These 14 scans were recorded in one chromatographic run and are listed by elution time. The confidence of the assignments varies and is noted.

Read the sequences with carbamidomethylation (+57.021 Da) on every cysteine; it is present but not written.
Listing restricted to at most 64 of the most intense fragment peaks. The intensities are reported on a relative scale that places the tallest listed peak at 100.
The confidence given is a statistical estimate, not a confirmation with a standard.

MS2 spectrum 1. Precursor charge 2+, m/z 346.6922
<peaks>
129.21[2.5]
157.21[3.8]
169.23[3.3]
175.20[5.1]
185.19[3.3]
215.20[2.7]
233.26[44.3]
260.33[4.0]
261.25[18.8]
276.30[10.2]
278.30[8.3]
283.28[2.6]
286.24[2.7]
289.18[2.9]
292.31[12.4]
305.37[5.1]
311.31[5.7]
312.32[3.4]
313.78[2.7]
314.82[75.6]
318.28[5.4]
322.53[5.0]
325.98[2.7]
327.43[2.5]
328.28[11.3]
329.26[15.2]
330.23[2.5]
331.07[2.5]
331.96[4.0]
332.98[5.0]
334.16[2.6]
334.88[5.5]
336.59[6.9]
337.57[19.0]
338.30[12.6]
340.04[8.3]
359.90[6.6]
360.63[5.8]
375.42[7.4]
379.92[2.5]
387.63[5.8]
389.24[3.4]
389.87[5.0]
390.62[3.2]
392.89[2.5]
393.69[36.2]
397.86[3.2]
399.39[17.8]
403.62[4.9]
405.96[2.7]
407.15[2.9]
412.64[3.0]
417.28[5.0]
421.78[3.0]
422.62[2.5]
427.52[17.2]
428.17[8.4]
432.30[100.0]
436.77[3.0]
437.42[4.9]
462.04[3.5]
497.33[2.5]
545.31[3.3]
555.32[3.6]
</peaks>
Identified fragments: no assignments
Putative IDs: no confident match

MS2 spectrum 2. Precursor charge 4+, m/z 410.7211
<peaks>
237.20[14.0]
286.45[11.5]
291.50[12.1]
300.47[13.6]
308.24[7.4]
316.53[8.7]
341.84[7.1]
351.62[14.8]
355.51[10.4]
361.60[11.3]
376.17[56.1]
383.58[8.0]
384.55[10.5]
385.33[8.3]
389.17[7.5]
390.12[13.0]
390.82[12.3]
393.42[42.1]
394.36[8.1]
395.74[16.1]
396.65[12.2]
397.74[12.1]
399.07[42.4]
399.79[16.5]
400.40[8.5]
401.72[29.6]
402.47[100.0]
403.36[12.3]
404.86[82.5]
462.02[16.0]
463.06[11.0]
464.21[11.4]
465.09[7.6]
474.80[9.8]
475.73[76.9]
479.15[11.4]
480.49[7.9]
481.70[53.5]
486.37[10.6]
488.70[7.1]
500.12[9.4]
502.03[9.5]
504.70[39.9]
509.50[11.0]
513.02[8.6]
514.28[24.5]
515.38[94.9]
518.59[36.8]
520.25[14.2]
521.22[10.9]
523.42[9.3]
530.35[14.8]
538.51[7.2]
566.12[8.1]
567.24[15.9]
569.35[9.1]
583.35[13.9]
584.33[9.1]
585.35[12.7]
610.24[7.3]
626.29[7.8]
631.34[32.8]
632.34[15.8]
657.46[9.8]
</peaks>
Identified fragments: no assignments
Putative IDs: no reliable match

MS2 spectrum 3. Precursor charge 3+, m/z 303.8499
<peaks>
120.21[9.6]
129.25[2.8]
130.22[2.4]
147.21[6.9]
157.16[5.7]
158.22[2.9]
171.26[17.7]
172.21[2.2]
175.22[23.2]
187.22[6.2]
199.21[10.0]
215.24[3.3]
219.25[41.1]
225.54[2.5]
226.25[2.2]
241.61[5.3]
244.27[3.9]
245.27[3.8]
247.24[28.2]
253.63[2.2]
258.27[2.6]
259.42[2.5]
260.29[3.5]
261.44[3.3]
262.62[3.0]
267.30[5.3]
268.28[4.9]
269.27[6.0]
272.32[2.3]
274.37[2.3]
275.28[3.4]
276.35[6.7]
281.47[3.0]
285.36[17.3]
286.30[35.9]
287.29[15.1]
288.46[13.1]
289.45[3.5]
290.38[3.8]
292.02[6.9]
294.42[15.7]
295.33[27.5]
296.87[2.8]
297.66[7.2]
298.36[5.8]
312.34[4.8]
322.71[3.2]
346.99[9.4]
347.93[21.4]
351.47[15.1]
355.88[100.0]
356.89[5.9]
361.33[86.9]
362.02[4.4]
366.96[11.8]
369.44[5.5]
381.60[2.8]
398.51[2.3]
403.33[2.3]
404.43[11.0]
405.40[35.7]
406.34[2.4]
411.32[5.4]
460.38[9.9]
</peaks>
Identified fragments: no assignments
Putative IDs: no confident match

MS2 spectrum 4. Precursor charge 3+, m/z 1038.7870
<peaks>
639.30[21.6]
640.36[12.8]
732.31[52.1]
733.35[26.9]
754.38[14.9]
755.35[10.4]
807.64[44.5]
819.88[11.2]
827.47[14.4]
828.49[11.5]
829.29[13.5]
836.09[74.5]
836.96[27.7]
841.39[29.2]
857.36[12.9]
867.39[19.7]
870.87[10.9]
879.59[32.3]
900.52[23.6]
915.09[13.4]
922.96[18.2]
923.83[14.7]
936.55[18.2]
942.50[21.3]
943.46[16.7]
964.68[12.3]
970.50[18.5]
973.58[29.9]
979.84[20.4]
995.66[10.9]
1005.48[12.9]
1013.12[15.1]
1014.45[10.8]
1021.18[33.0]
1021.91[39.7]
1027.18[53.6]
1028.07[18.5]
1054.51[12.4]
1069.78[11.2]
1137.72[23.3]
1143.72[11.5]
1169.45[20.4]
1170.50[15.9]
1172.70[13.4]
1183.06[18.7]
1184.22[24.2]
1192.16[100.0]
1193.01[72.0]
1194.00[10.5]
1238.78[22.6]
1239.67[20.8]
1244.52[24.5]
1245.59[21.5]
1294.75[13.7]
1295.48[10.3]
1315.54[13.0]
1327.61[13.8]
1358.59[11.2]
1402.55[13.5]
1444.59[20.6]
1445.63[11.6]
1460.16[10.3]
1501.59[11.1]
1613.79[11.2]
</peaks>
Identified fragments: no assignments
Putative IDs: unidentified

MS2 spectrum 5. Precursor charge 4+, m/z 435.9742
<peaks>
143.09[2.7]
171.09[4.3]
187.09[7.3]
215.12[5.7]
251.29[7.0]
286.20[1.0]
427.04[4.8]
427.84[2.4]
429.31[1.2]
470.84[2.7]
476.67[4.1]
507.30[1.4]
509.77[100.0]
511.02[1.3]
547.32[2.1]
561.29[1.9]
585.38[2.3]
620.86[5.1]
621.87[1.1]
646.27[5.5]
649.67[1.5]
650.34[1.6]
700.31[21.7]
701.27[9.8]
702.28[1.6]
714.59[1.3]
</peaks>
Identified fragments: no assignments
Putative IDs: unknown

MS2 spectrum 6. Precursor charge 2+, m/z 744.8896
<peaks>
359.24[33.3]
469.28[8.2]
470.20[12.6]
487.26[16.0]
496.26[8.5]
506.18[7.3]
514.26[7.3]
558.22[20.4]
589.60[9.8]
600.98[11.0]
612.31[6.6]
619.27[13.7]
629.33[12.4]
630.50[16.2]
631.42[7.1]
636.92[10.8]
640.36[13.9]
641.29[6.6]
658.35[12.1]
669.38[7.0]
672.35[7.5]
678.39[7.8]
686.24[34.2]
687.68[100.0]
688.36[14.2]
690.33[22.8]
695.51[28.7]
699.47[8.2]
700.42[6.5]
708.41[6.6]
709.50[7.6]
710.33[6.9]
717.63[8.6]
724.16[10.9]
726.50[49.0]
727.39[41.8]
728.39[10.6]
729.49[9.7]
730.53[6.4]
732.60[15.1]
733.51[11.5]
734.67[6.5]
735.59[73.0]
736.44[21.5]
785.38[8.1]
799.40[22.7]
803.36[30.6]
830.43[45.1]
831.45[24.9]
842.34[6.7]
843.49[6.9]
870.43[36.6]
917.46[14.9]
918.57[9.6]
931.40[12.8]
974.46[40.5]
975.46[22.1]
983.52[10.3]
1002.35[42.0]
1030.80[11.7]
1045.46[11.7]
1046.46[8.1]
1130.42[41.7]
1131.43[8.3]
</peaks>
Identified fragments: no assignments
Putative IDs: no reliable match

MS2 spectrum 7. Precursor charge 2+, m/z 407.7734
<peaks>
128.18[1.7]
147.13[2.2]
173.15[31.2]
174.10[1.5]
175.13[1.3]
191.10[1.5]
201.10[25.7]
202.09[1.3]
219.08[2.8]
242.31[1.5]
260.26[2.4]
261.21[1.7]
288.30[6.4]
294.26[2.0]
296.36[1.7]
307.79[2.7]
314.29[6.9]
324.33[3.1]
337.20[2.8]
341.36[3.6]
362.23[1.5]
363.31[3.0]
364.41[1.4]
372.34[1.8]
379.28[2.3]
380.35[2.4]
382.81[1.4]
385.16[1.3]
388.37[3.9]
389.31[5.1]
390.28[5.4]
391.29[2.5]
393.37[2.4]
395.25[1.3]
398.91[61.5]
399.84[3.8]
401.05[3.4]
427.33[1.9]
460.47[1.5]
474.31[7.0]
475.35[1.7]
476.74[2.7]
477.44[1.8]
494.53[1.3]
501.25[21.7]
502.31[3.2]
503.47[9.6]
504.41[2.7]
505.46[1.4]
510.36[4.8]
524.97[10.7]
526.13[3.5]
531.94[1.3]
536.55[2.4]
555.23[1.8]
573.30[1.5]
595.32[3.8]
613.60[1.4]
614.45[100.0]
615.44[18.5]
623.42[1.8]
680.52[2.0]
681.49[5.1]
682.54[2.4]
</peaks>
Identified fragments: 147.13 = y1 | 260.26 = y2 | 388.37 = y3 | 501.25 = y4 | 614.45 = y5 | 201.10 = b2 | 314.29 = b3 | 173.15 = a2 | 398.91 = precursor-H2O²⁺ | 502.31 = y4 iso1 | 615.44 = y5 iso1
Putative IDs:
* SILLQLK, 0.80

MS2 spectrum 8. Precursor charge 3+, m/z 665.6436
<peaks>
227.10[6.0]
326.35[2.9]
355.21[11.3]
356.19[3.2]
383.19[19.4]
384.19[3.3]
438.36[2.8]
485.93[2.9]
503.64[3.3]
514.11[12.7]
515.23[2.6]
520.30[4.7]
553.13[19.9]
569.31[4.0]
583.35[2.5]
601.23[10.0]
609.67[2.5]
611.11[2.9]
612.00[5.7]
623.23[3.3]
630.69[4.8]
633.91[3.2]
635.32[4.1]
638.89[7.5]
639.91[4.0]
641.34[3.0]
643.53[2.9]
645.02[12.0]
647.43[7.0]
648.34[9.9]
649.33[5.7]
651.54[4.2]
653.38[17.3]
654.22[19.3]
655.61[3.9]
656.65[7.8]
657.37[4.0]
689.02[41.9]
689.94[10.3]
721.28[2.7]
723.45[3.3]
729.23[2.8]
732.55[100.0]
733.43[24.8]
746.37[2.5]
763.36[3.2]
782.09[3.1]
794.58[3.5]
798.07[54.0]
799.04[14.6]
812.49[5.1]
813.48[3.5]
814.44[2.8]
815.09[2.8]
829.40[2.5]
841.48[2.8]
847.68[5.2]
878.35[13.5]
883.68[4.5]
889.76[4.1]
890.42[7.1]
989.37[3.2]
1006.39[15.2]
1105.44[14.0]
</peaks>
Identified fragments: no assignments
Putative IDs: not identified

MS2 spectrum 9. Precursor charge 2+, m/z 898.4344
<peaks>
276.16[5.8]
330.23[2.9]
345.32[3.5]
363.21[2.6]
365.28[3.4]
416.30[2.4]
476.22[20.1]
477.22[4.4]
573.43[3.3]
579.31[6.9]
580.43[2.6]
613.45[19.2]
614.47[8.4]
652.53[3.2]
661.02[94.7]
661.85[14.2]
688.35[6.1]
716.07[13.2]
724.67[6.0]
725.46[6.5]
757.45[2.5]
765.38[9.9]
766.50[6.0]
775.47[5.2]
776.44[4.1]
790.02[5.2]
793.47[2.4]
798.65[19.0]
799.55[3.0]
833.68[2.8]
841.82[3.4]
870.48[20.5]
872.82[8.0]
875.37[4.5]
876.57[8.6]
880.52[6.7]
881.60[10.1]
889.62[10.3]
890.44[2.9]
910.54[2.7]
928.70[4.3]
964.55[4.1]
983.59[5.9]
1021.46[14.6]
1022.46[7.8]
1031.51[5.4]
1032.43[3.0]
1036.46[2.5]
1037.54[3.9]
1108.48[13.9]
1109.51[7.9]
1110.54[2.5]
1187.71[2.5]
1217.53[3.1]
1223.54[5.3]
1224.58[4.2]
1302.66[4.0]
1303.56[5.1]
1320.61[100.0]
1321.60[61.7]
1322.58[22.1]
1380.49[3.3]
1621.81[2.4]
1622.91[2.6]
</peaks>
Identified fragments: no assignments
Putative IDs: not identified

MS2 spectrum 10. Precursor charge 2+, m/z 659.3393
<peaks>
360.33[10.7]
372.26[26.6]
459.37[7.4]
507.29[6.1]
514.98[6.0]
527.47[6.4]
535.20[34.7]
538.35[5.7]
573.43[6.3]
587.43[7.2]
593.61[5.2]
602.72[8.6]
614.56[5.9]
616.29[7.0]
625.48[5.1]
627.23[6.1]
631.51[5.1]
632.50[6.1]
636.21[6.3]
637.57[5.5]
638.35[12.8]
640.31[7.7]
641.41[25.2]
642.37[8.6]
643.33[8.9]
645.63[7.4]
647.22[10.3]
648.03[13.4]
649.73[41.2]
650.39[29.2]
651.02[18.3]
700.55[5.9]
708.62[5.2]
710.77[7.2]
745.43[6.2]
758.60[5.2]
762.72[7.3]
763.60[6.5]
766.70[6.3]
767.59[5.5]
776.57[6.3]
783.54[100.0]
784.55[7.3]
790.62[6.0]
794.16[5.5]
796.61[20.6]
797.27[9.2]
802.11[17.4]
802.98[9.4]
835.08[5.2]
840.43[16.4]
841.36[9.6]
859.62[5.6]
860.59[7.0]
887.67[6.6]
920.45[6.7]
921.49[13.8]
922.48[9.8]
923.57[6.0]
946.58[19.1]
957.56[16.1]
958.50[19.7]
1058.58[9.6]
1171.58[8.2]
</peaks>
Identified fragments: 360.33 = y3 | 459.37 = y4 | 573.43 = y5 | 783.54 = y7 | 946.58 = y8 | 538.35 = y9²⁺ | 372.26 = b3 | 535.20 = b4 | 745.43 = b6 | 958.50 = b8 | 1171.58 = b10 | 1058.58 = y9-NH3 | 507.29 = a4 | 650.39 = precursor-H2O²⁺ | 784.55 = y7 iso1
Putative IDs:
* (+42.01)-AEEYPINVNVK, 0.98
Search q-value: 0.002

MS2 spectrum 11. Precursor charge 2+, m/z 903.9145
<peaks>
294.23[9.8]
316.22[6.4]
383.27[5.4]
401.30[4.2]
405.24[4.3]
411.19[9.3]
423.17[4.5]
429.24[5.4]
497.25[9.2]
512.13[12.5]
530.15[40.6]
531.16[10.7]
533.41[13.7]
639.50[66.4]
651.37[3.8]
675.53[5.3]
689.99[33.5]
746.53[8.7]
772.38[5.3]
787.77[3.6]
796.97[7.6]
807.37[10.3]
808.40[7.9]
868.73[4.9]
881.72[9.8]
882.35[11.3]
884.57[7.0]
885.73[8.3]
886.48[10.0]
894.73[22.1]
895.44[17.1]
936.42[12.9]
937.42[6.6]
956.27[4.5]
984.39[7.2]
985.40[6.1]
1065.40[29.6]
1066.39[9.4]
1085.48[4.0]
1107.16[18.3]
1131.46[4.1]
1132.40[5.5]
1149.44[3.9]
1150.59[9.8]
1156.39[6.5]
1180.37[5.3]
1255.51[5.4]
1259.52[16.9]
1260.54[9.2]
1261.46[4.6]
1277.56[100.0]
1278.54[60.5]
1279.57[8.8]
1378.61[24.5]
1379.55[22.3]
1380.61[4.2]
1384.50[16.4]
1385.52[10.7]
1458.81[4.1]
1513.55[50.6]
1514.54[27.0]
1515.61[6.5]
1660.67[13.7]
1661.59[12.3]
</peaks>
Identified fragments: no assignments
Putative IDs: none found

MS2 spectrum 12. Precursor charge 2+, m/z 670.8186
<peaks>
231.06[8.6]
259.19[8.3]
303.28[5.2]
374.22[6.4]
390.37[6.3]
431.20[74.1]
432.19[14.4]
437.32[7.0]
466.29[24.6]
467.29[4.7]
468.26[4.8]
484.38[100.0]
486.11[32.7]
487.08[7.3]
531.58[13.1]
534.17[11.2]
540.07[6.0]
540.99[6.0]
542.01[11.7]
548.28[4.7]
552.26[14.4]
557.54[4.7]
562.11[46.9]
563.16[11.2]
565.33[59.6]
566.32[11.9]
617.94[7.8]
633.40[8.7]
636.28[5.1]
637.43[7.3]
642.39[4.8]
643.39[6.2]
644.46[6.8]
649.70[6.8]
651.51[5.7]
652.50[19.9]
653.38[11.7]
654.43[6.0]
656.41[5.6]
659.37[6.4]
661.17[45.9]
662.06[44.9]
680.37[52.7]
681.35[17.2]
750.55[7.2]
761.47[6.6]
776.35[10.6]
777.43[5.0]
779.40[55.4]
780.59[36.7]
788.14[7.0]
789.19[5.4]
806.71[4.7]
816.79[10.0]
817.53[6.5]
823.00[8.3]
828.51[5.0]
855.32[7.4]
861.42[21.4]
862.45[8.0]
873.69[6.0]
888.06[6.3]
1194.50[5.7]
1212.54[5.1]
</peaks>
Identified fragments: no assignments
Putative IDs: unassigned

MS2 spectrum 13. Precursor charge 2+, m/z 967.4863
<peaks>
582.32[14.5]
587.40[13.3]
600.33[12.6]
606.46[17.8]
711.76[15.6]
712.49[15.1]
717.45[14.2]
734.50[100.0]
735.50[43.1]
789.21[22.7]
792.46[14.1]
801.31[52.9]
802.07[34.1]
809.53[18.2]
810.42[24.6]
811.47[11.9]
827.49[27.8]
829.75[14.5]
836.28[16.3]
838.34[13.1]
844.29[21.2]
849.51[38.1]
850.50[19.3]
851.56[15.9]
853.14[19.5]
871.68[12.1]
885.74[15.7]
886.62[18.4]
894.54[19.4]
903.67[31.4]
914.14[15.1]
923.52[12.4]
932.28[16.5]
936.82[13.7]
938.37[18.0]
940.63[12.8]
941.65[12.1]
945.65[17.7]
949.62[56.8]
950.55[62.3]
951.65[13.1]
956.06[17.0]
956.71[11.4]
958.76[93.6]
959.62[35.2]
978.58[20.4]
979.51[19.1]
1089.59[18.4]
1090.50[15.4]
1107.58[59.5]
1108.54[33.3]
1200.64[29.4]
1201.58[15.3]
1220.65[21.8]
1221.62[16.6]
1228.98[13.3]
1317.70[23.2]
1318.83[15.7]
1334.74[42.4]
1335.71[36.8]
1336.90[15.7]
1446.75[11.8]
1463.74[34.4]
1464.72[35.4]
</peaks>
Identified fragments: no assignments
Putative IDs: unassigned

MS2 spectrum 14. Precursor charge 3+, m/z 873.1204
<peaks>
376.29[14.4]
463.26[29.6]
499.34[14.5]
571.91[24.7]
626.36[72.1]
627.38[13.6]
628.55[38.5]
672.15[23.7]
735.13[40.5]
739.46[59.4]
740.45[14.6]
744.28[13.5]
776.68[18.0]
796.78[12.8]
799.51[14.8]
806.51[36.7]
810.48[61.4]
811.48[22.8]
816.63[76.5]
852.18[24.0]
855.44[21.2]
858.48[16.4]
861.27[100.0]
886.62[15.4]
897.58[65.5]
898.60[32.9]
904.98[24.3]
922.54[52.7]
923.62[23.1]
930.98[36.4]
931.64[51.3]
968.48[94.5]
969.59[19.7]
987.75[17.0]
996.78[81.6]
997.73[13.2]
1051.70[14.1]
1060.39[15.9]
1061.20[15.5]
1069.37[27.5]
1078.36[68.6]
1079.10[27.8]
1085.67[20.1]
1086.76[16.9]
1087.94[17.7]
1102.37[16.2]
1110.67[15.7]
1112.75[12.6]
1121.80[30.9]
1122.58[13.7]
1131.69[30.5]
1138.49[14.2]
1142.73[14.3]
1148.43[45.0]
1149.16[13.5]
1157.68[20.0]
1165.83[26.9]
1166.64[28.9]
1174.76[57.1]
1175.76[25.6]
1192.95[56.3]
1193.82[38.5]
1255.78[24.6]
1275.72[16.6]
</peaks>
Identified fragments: no assignments
Putative IDs: not identified

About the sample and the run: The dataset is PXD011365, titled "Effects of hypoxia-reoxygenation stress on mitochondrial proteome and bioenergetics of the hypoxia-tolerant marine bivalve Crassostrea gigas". The biological source of the sample is Magallana gigas. Experimental condition: material: gill mitochondria; extract: phosphoprotein-enriched mitochondrial proteins. The proteins had been digested by trypsin. How were the ions fragmented? By CID. The fragment scans are low resolution (about ±0.5 m/z).